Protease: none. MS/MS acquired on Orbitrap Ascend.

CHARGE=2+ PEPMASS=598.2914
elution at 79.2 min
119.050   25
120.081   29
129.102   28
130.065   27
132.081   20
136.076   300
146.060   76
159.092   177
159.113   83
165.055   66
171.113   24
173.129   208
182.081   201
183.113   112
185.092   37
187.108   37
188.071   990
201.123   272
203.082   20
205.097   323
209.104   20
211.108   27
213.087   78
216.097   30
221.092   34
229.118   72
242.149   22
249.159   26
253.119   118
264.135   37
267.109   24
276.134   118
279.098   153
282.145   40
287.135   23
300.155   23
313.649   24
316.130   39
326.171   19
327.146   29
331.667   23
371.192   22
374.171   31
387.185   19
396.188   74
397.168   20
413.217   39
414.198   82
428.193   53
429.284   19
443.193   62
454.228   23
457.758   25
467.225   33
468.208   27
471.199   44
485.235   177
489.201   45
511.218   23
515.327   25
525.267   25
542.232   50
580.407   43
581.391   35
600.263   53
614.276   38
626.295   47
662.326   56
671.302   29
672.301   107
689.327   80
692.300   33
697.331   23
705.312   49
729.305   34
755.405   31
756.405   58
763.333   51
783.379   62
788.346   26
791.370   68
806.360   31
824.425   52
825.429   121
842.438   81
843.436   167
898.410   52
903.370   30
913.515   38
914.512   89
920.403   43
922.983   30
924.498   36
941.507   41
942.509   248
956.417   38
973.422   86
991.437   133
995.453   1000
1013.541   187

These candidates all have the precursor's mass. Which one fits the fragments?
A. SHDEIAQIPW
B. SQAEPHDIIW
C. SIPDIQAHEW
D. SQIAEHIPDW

SIPDIQAHEW (C). Matches among the b and y ions: 2 for A, 3 for B, 7 for C and 2 for D.

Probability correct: 0.99
Ions assigned: 159.09: Imm-W | 173.13: a2 | 183.11: b2-H2O | 201.12: b2 | 205.10: y1 | 316.13: y2-H2O | 326.17: int IPD | 454.23: int PDIQ | 471.20: y3 | 525.27: int PDIQA | 542.23: y4 | 662.33: int PDIQAH | 783.38: y6 | 898.41: y7 | 995.45: y8
Probable co-eluting peptide: EVYDPTTNAW (2+), giving 229.12: b2 | 276.13: y2 | 689.33: y6 | 705.31: b6 | 806.36: b7 | 920.40: b8 | 991.44: b9